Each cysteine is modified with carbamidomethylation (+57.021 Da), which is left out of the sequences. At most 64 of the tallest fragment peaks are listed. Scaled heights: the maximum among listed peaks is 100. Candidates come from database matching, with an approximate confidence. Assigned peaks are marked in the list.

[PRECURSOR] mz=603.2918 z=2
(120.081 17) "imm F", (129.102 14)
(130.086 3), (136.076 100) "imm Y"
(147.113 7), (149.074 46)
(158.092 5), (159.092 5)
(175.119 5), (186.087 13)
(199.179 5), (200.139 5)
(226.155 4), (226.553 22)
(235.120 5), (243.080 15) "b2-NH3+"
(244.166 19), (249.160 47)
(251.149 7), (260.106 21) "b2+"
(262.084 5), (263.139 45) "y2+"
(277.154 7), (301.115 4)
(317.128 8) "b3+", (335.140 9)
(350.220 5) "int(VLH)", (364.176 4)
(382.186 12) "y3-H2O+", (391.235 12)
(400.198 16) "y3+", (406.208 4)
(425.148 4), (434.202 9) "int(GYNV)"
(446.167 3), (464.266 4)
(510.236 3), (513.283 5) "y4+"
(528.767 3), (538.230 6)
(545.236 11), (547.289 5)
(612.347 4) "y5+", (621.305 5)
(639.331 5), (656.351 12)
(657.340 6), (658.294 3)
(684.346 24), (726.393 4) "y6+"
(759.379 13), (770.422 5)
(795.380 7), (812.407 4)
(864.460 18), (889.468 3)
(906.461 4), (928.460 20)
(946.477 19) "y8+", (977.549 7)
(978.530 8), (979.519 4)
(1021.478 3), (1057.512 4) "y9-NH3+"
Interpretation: MQGYNVLHPF, very high
Mods: none
Elemental formula: C56H80N14O14S
Protein's organism: Fervidobacterium pennivorans
Termini: one end was not made by the enzyme
Order not shown by the fragments: M1-Q2, P9-F10

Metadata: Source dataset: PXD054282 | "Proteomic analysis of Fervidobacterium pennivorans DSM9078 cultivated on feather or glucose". Source organism: Fervidobacterium pennivorans DSM 9078. Sample details: strain: DSM 9078; genome: CP003260. The protease used was trypsin. Instrument = Orbitrap Exploris 480.